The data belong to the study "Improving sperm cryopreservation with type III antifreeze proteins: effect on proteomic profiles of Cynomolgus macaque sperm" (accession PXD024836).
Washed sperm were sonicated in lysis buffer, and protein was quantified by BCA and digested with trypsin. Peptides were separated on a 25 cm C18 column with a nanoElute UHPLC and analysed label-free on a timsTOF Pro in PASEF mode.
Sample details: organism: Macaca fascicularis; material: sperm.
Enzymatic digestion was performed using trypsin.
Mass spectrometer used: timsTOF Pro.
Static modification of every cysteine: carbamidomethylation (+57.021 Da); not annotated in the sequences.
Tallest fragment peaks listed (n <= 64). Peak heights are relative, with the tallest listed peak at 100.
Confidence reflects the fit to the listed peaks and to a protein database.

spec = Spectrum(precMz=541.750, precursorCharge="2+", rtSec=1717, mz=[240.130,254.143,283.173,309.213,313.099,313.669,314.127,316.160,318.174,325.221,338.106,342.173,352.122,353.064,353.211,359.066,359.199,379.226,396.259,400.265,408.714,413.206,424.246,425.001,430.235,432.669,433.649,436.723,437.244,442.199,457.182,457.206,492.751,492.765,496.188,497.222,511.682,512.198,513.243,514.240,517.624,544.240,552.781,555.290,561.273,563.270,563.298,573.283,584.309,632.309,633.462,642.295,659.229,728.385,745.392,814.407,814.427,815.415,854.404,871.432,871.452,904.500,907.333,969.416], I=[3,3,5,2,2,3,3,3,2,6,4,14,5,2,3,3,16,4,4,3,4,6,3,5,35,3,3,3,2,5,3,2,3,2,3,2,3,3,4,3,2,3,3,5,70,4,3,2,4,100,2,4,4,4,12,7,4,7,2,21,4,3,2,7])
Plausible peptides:
  LGS(ph)IAMAPSR - 99%
PTMs: phosphorylation on S3; Measured neutral mass: 1081.485 Da; Order not shown by the fragments: G2-S3, P8-R10
Assigned peaks: b(3)-H3PO4 at 240.130, b(3) at 338.106, y(3)-NH3 at 342.173, internal S(ph)IA at 352.122, b(4)-H3PO4 at 353.211, y(3) at 359.199, y(4)-NH3 at 413.206, b(5)-H3PO4 at 424.246, y(4) at 430.235, prec-H3PO4²⁺ at 492.765, b(6)-H3PO4 at 555.290, y(5) at 561.273, y(6) at 632.309, y(7) at 745.392, y(8)-H3PO4 at 814.407, y(9)-H3PO4 at 871.432, y(9) at 969.416